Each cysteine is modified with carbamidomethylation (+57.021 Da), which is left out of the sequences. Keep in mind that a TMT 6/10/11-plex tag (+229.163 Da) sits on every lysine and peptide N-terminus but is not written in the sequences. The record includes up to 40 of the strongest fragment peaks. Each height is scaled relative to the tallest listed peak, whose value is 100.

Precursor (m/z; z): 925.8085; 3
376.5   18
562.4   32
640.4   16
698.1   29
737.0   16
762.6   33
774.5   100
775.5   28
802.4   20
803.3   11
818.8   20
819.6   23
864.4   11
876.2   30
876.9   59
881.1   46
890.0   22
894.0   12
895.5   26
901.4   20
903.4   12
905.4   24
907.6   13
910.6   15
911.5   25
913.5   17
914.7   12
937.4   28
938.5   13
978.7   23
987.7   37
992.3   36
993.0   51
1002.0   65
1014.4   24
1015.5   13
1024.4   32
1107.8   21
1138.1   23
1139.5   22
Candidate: ESQIDVLHQDELDSYPDSVK
Confidence: 0.99
Runners-up: none found
Modified residues: only the fixed ones | Calculated monoisotopic mass: 2774.4016 Da | Matched intensity: 62% | Bonds covered: 11 of 19 | Taxon: Mus musculus
Peak identities: y5+ = 774.5, b15++ = 1002.0, b13++ = 876.9, y13++ = 881.1, y15++ = 987.7, b11++ = 762.6, y3+ = 562.4, y7+ = 1024.4, b10++ = 698.1, y5+ iso1 = 775.5, y6+ = 937.4, b7+ = 1014.4, y8+ = 1139.5, b17++ = 1107.8, b6+ = 901.4, b12++ = 818.8, b5+ = 802.4, b9++ = 640.4, b7+ iso1 = 1015.5, y6+ iso1 = 938.5, b5+ iso1 = 803.3

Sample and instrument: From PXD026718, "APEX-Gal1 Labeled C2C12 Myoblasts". Sample organism: Mus musculus. Recorded for this sample: strain: C2C12; material: myoblast cells; treatment: APEX-galectin-1 proximity labeling; extract: streptavidin enrichment of biotinylated proteins. The proteins had been digested by trypsin. Fragmentation: CID; instrument: Orbitrap Fusion. Low-resolution MS/MS; allow 0.5 m/z on fragment masses.